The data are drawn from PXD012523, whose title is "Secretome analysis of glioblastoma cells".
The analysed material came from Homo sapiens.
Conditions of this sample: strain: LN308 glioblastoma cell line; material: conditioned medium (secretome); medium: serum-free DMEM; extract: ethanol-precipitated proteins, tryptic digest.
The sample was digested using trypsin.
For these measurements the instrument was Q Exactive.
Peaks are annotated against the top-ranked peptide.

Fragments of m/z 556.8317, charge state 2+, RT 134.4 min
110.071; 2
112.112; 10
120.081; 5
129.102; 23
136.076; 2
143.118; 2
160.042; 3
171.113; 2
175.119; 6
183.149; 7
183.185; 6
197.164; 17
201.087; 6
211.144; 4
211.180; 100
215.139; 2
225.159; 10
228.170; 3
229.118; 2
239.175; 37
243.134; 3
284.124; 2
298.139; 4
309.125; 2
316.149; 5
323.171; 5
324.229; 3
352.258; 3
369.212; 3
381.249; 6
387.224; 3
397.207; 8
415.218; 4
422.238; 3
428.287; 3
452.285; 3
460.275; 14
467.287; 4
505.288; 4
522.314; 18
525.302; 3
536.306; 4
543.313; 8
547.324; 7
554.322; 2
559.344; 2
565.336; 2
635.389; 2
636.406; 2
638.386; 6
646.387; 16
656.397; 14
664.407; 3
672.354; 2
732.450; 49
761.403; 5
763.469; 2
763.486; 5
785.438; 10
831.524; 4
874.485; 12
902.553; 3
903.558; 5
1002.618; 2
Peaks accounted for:
* 460.275 = y4
* 559.344 = y5 +V
* 761.403 = y7 +DS
* 874.485 = y8 +L
* 239.175 = b2 +[Delta:H(2)C(2)]-LV
* 352.258 = b3 +L
* 467.287 = b4 +D
* 554.322 = b5 +S
* 201.087 = y2-H2O
* 536.306 = b5-H2O
* 763.469 = b7-H2O
* 112.112 = a1
* 211.180 = a2
* 215.139 = int. LE-CO
* 228.170 = int. VK
* 229.118 = int. LD
* 243.134 = int. LE
* 298.139 = int. LDS-H2O
* 316.149 = int. LDS
* 415.218 = int. VLDS
* 428.287 = int. SVKL
Interpretation: [Delta:H(2)C(2)]-LVLDSVKLEA, probability 0.90
Theoretical neutral mass: 1111.6489 Da
Precursor mass error: -0.0 ppm
Explained intensity: 44%
From protein: Tubulin-specific chaperone A (TBCA, O75347)
Location: 99-108
Taxon: Homo sapiens
Measured neutral mass: 1111.649 Da
Residues whose order the peaks leave open: L1-V2, K7-A10